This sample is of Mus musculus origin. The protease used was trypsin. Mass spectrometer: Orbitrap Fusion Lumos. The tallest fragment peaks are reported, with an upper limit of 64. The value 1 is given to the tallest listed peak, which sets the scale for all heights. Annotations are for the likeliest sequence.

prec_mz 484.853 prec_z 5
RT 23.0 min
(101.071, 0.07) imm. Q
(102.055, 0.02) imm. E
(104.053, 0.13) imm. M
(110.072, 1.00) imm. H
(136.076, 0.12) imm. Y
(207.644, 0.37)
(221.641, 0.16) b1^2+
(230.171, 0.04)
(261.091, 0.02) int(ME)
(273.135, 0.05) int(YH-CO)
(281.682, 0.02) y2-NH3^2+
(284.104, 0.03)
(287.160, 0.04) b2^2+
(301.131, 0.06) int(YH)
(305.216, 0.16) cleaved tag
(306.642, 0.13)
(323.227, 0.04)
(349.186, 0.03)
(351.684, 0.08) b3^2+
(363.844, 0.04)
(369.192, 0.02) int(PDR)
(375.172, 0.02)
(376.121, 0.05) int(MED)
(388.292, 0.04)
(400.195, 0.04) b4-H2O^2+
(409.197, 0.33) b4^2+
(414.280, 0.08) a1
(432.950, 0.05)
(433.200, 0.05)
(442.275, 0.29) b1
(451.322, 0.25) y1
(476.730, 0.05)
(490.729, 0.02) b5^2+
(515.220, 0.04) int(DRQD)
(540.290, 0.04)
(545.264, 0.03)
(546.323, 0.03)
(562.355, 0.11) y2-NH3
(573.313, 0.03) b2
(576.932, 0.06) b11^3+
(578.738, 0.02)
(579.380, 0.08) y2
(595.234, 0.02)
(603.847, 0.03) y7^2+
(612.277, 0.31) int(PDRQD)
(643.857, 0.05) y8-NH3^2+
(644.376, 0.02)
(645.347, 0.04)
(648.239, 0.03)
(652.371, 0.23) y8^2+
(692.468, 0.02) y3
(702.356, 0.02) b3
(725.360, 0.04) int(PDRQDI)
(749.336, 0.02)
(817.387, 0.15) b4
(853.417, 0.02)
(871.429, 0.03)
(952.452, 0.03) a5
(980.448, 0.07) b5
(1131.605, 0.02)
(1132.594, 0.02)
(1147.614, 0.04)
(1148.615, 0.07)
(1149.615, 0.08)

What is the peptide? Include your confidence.
[TMTpro]-HMEDYHPDRQDIQK[TMTpro]
How sure: 0.99